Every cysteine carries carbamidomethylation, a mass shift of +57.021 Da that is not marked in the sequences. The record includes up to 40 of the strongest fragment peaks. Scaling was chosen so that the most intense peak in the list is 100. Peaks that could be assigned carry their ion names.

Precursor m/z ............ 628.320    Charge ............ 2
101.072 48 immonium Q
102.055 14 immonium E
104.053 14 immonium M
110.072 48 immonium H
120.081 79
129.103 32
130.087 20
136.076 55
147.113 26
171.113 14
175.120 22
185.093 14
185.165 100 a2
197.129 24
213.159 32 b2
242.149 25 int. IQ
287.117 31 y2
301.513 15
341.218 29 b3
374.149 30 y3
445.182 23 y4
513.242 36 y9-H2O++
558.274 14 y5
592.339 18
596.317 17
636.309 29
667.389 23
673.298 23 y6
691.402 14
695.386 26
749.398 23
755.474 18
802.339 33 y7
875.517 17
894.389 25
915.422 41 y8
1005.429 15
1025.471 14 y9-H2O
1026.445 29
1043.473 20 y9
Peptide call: VIQLEDLASHM - 0.99
Modifications: none | Molecular formula: C54H90N14O18S | Theoretical neutral mass: 1254.6278 Da | Share of listed intensity explained: 51% | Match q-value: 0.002 | Protein: DDRGK domain-containing protein 1 (DDRGK1, A0A8V0Z3L3) | Protein positions: 208-218 | Peptide ends: one end was not made by the enzyme | Residues whose order the peaks leave open: V1-I2, H10-M11

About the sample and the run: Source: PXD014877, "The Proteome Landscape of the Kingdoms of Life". Sample conditions: organism: Gallus gallus; fraction: high-pH fraction 7. The peptides result from digestion with trypsin. MS/MS on Q Exactive, fragmentation by HCD.